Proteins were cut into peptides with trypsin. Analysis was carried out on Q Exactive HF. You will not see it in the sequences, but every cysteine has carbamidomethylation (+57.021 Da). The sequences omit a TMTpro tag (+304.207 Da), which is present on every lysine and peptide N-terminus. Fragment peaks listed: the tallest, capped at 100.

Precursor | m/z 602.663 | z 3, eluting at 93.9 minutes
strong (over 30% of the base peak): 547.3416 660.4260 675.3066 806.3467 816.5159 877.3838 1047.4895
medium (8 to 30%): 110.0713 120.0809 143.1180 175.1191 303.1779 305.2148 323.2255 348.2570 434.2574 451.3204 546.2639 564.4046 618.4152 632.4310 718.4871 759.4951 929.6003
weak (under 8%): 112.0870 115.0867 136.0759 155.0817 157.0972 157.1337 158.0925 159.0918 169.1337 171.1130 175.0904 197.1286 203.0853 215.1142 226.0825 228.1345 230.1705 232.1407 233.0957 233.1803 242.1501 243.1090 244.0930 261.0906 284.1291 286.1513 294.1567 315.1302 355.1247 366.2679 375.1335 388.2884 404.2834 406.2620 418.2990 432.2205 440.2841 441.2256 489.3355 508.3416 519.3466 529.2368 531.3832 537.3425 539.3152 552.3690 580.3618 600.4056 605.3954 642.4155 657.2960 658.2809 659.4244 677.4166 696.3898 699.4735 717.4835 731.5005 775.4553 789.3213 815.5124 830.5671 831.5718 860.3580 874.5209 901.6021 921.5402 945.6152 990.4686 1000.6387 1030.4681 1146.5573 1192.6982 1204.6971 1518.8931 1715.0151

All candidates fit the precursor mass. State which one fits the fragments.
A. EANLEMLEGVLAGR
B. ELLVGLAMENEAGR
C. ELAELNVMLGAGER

Choice B (ELLVGLAMENEAGR).

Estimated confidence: almost certain
Fragment annotation: 175.1191 [y1] | 232.1407 [y2] | 303.1779 [y3] | 432.2205 [y4] | 546.2639 [y5] | 675.3066 [y6] | 806.3467 [y7] | 877.3838 [y8] | 990.4686 [y9] | 1047.4895 [y10] | 1146.5573 [y11] | 434.2574 [b1] | 547.3416 [b2] | 660.4260 [b3] | 759.4951 [b4] | 816.5159 [b5] | 929.6003 [b6] | 1000.6387 [b7] | 158.0925 [y1-NH3] | 215.1142 [y2-NH3] | 286.1513 [y3-NH3] | 529.2368 [y5-NH3] | 657.2960 [y6-H2O] | 658.2809 [y6-NH3] | 789.3213 [y7-NH3] | 860.3580 [y8-NH3] | 1030.4681 [y10-NH3] | 642.4155 [b3-H2O] | 406.2620 [a1] | 519.3466 [a2] | 632.4310 [a3] | 731.5005 [a4] | 901.6021 [a6] | 143.1180 [int GL-CO] | 157.0972 [int VG] | 171.1130 [int GL] | 175.0904 [int AM-CO] | 203.0853 [int AM] | 226.0825 [int EN-H2O] | 233.0957 [int ME-CO] | 242.1501 [int GLA] | 244.0930 [int EN] | 261.0906 [int ME] | 315.1302 [int NEA] | 375.1335 [int MEN] | 112.0870 [Imm-R-NH3] | 305.2148 [tag ion]